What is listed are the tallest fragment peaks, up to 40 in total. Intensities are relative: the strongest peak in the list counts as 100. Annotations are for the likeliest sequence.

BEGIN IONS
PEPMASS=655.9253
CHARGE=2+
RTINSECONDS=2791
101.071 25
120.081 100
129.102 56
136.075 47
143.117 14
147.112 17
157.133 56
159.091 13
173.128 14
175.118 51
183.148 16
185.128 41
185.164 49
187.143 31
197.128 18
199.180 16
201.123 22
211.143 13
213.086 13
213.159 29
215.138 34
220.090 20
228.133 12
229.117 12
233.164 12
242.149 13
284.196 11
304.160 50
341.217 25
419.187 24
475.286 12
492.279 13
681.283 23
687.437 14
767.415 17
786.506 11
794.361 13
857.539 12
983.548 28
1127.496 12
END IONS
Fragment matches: y_5 at 475.286, y_7 +LV at 687.437, y_8 +V at 786.506, y_9 +A at 857.539, b_2 +LV at 213.159, b_3 +Q at 341.217, y_2-H2O at 185.128, a_2 at 185.164, Q immonium at 101.071
Sequence: LVQLAVLVGSKLA (99%)
Molecular formula: C61H111N15O16
Theoretical neutral mass: 1309.8333 Da
Precursor error: +2.1 ppm
Share of listed intensity explained: 22%
Bond coverage: 6 of 12
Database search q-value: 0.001
Precursor neutral mass: 1309.836 Da

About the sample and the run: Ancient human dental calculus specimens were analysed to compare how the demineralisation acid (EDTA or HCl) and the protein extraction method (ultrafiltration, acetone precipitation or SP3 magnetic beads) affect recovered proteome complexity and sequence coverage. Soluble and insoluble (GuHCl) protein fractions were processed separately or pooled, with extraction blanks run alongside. Recorded for this sample: organism: Homo sapiens; material: ancient dental calculus; protein fraction: insoluble (GuHCl). Protease used: trypsin.